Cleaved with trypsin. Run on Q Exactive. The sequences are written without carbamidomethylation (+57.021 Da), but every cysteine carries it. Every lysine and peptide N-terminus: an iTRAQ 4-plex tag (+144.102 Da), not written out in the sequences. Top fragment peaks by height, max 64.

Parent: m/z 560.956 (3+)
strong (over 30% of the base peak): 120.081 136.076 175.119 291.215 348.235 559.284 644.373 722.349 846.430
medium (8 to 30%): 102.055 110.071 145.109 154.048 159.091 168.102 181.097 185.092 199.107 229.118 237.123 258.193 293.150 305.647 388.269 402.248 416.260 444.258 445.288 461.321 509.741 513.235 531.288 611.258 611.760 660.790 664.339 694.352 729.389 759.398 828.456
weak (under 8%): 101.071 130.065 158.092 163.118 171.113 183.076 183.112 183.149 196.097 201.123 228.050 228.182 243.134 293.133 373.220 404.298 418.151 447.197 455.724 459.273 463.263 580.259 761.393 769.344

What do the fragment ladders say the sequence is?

Given a precursor m/z of 560.956 and a charge of 3+, the neutral mass equals 1679.846 Da.

y ladder as read from the C-terminus, with water plus a proton (19.018) as the base:
y1 175.119: +156.101 = R
y3 416.260: +241.141 = a gap, perhaps L/I + Q
y4 531.288: +115.028 = D
y5 644.373: +113.085 = L/I
y6 759.398: +115.025 = D
y7 846.430: +87.032 = S
Interval from the last y ion to the full peptide (MH+): 834.42 = residues not identified by this step

b ladder from the N-terminus, baseline proton = 1.007:
b1 258.193: +257.186 = L/I with the terminal +144.10
b? 444.258: +186.065 = a gap, perhaps W, or A + D, or E + G
b? 559.284: +115.026 = D
b? 722.349: +163.065 = Y

The complement of y 846.430 lies 113.08 from b 722.349: L/I

Reading, N- to C-terminus: L[186.065 Da]DYLSDLD[241.141 Da]R (unresolved stretches are given as masses). Leu and Ile weigh the same, so both are written L.

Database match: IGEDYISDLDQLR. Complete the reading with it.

186.065 = GE (calculated 186.064)
241.141 = QL (calculated 241.143)
Total: 1679.849 Da calculated, 1679.846 Da from the precursor.

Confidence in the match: 0.99
Marked peaks:
559.284,b4
136.076,immonium Y
846.430,y7
722.349,b5
175.119,y1
644.373,y5
694.352,a5
416.260,y3
145.109,cleaved tag
531.288,y4
759.398,y6
102.055,immonium E
258.193,b1
444.258,b3
158.092,y1-NH3
101.071,immonium Q